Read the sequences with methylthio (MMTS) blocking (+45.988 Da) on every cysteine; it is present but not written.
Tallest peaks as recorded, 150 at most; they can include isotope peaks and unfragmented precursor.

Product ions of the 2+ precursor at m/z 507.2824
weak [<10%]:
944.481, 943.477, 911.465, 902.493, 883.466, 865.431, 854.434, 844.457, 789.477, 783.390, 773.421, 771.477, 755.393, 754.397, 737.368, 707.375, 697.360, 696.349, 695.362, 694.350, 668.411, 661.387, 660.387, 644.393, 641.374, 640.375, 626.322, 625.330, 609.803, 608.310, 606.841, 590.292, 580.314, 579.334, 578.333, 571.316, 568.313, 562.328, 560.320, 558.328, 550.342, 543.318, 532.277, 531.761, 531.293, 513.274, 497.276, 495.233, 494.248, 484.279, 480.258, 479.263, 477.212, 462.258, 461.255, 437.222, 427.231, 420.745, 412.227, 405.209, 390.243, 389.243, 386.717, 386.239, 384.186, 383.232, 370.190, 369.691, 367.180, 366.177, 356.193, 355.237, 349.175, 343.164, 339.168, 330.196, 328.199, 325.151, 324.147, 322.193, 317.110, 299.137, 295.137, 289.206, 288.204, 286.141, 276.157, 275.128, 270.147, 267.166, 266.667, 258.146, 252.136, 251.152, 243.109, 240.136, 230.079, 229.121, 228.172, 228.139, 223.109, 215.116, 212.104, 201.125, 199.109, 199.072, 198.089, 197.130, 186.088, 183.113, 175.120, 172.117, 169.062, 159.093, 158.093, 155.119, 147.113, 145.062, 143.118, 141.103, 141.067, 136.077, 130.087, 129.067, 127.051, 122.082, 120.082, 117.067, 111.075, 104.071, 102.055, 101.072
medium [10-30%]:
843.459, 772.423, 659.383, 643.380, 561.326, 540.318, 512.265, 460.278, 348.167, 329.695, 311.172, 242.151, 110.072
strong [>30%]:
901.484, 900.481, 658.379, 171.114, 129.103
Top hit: IGANPTALEK (0.99)
Molecular formula: C44H76N12O15; Calculated mass: 1012.5553 Da; Share of listed intensity explained: 63%; Protein: Thioredoxin-3, mitochondrial (TRX3, P25372); Position in protein: 113-122; Species: Saccharomyces cerevisiae; Stretches of unproven order: none
Ion assignments:
- 101.072: int(GA-CO)
- 102.055: imm. E
- 129.067: int(GA)
- 129.103: y_1-H2O
- 130.087: y_1-NH3
- 143.118: a_2
- 147.113: y_1
- 158.093: int(AN-CO)
- 171.114: b_2
- 172.117: b_2 isotope
- 186.088: int(AN)
- 199.109: int(PT)
- 212.104: int(NP)
- 242.151: b_3
- 243.109: int(GAN)
- 252.136: int(PTA-H2O)
- 258.146: y_2-H2O
- 270.147: int(PTA)
- 276.157: y_2
- 328.199: a_4
- 329.695: y_6++
- 330.196: y_6++ isotope
- 339.168: b_4-NH3
- 356.193: b_4
- 383.232: int(PTAL)
- 384.186: int(ANPT)
- 386.717: y_7++
- 389.243: y_3
- 390.243: y_3 isotope
- 460.278: y_4
- 543.318: y_5-H2O
- 561.326: y_5
- 562.328: y_5 isotope
- 608.310: b_7-NH3
- 625.330: b_7
- 640.375: y_6-H2O
- 641.374: y_6-H2O isotope
- 658.379: y_6
- 659.383: y_6 isotope
- 660.387: y_6 2nd isotope
- 772.423: y_7
- 773.421: y_7 isotope
- 843.459: y_8
- 844.457: y_8 isotope
- 900.481: y_9
- 901.484: y_9 isotope
- 902.493: y_9 2nd isotope

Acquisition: Organism: Saccharomyces cerevisiae. Sample details: material: mitochondria; method: Orbitrap Exploris 480, DDA positive mode. Proteins were subjected to digestion with trypsin.